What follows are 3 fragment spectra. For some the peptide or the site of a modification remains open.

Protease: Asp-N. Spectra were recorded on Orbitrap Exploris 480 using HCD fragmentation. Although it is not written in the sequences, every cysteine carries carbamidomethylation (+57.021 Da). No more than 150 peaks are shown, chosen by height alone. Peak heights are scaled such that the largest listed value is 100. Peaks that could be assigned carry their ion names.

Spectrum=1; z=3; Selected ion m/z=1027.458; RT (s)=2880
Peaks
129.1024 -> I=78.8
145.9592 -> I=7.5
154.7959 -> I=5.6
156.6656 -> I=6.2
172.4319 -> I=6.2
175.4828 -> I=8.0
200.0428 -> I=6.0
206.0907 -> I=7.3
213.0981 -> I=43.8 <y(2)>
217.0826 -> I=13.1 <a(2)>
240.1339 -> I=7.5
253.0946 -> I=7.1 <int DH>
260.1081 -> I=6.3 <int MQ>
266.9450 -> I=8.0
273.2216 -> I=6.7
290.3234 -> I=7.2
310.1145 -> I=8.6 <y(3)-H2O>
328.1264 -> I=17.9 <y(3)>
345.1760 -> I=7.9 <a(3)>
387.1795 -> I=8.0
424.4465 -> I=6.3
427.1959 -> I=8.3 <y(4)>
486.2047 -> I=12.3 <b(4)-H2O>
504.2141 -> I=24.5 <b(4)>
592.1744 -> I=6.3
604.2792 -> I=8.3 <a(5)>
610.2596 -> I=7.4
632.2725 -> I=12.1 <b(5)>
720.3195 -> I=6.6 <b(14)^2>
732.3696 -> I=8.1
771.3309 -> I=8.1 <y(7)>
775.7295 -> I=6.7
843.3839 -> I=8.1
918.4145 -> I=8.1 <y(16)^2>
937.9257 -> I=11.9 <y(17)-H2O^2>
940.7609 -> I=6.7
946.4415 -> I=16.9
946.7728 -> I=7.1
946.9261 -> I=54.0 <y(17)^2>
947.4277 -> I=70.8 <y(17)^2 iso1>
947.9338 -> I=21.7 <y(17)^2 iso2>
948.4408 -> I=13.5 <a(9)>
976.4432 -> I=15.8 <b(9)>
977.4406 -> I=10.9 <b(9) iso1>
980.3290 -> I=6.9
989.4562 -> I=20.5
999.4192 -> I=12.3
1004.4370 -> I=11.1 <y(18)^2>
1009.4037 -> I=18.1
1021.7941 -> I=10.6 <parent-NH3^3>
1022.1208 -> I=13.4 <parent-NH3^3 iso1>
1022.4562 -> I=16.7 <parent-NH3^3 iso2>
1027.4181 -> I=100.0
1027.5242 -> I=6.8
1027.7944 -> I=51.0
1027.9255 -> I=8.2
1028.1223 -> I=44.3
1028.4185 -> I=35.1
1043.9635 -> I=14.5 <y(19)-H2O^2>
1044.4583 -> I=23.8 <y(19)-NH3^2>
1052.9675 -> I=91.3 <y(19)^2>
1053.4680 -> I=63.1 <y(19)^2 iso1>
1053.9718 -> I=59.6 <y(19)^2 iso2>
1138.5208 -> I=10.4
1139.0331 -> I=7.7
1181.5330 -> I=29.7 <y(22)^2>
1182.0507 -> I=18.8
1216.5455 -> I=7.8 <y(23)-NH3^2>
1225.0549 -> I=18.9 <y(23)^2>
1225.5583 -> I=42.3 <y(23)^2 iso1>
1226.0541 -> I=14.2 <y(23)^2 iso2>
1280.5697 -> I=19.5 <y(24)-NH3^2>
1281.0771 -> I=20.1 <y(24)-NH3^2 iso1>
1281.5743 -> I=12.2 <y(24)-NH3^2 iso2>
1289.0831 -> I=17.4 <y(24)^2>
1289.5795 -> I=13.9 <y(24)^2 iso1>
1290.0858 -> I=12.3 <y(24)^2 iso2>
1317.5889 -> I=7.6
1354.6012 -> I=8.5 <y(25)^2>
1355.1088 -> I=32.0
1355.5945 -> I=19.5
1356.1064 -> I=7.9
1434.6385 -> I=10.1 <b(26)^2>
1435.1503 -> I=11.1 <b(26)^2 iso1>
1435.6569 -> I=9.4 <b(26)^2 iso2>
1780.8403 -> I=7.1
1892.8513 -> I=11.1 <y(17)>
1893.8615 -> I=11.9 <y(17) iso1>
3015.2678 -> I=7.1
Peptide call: DEKMQSSGIPN(deam)GGHIRQESQEQSEVDHG (0.90)

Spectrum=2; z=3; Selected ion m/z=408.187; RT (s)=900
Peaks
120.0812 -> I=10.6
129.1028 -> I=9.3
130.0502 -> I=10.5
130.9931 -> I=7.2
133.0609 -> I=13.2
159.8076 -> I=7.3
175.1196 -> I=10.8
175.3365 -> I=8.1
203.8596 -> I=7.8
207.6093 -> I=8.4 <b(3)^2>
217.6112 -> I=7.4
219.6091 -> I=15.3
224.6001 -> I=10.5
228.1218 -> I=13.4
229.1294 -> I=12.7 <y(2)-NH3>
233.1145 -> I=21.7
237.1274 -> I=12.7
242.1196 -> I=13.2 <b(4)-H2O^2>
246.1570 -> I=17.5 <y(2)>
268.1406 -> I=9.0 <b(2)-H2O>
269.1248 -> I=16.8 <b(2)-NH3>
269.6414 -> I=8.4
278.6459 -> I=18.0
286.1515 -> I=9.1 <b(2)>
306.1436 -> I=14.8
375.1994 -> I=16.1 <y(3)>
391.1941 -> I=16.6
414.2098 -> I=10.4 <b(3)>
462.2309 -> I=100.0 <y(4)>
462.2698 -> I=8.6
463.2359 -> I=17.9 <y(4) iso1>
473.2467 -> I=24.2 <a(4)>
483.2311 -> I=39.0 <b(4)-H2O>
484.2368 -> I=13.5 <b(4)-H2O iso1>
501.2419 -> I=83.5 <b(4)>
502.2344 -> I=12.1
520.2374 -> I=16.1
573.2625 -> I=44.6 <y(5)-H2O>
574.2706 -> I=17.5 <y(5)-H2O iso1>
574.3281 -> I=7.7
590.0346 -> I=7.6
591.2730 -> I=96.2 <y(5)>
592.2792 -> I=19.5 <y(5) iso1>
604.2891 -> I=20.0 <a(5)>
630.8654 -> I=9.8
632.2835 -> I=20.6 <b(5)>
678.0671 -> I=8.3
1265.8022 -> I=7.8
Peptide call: ERQSMESERA (0.99)

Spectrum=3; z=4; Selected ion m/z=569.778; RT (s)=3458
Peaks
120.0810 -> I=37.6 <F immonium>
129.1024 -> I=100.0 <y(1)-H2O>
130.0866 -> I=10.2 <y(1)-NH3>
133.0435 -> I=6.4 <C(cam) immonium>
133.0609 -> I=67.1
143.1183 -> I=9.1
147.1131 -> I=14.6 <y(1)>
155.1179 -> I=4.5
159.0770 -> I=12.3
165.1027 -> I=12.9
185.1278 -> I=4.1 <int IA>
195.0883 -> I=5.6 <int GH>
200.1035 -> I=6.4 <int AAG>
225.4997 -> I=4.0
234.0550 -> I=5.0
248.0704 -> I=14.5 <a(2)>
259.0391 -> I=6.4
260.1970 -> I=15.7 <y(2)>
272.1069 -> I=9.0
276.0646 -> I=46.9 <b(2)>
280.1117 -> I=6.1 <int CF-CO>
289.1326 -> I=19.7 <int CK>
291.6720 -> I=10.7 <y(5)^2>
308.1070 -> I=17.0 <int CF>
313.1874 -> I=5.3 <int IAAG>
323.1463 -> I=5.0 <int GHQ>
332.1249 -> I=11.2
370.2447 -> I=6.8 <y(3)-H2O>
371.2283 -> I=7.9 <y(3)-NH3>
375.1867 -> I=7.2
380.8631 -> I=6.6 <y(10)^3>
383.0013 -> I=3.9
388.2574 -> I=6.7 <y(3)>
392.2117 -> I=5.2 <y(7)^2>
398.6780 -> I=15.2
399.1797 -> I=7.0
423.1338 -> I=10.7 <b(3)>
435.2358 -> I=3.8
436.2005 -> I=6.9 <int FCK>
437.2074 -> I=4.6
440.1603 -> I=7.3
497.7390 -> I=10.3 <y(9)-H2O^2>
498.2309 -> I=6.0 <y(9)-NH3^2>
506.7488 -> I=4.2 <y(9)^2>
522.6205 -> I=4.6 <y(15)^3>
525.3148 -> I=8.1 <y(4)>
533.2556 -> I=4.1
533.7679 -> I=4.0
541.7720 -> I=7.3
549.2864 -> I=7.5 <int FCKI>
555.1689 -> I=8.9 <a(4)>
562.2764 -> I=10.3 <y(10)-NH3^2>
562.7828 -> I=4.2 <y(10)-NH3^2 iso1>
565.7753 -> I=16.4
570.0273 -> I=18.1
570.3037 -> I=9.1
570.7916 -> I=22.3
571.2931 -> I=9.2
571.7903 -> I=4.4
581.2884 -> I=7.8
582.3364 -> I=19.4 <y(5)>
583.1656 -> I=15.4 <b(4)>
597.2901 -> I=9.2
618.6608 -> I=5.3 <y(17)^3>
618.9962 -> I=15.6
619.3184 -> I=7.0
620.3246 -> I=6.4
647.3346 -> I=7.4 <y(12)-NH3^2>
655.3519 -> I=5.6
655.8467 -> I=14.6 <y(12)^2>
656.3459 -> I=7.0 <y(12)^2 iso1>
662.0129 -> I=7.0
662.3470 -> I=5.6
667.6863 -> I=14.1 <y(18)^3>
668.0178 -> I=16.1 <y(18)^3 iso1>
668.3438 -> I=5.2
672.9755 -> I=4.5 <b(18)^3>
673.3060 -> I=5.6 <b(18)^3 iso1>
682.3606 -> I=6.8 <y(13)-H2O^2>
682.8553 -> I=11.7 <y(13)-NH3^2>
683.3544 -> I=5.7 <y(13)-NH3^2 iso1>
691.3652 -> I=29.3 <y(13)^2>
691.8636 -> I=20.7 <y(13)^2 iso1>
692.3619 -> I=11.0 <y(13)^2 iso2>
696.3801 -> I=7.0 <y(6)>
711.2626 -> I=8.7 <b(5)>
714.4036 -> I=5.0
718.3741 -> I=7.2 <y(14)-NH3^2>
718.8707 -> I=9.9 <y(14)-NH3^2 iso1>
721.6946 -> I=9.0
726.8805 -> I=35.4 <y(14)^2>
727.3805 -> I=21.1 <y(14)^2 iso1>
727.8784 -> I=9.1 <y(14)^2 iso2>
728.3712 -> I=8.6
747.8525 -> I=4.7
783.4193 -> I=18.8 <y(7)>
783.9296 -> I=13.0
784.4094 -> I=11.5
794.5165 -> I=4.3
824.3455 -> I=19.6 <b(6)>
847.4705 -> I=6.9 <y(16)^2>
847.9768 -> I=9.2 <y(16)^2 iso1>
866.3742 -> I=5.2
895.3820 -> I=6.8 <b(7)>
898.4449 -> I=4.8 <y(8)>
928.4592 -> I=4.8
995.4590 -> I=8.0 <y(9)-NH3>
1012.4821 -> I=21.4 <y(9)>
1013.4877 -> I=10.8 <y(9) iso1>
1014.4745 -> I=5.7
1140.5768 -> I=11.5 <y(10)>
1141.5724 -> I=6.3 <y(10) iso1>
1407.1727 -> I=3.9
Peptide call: DCFCKIAAGIKNN(deam)SNGHQLK (0.75) / DCFCKIAAGIKNNSN(deam)GHQLK (0.15) / DCFCKIAAGIKN(deam)NSNGHQLK (0.05)
The doubt is over which residue is modified.